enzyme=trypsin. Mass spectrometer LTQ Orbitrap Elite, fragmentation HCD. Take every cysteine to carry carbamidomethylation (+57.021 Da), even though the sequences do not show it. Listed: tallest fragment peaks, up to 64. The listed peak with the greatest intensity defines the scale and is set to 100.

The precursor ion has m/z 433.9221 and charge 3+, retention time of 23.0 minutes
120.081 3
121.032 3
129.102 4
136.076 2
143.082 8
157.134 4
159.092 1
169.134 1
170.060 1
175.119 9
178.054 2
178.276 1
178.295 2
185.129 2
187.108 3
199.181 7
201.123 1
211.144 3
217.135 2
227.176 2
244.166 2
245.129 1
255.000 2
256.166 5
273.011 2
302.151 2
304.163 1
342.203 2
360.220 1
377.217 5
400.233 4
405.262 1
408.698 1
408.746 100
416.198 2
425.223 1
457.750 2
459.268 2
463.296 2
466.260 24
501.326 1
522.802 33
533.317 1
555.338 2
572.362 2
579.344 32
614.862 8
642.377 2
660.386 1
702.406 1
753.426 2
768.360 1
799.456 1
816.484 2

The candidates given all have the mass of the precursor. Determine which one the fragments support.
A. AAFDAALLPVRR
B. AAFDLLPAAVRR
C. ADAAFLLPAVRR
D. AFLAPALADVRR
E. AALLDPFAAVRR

Choose E, AALLDPFAAVRR. How many b and y ions does each candidate match? 4 for A, 6 for B, 3 for C, 2 for D and 12 for E.

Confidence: very strong
Explained peaks:
175.12	y1
501.33	y4
572.36	y5
360.22	y6++
816.48	y7
408.75	y7++
466.26	y8++
522.80	y9++
579.34	y10++
614.86	y11++
143.08	b2
256.17	b3
555.34	y5-NH3
702.41	y6-NH3
799.46	y7-NH3
400.23	y7-NH3++
457.75	y8-NH3++
157.13	int(AL-CO)
185.13	int(AL)
199.18	int(LL-CO)
217.14	int(PF-CO)
227.18	int(LL)
245.13	int(PF)
342.20	int(LLD)
642.38	int(PFAAVR)
120.08	imm(F)